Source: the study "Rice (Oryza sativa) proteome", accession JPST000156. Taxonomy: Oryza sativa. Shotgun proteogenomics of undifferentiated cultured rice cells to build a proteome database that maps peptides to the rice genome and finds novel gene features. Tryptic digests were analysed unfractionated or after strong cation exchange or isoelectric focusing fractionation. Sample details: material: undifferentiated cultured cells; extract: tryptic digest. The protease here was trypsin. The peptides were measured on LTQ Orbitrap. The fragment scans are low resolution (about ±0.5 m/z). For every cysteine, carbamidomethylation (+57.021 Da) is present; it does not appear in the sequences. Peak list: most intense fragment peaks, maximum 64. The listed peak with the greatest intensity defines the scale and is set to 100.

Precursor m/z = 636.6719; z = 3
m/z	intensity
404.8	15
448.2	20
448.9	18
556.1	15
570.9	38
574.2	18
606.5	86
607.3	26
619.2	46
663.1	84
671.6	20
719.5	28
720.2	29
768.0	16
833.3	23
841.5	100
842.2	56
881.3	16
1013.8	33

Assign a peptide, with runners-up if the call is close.
1. ILDELLANMSHPSAQIR (99%)

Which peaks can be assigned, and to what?
574.2: y5, 671.6: y6, 448.2: y8^2+, 570.9: y10^2+, 606.5: y11^2+, 663.1: y12^2+, 719.5: y13^2+, 841.5: y15^2+, 1013.8: b9, 619.2: b11^2+, 404.8: y11^3+ or y7^2+

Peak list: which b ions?
b9 and b11.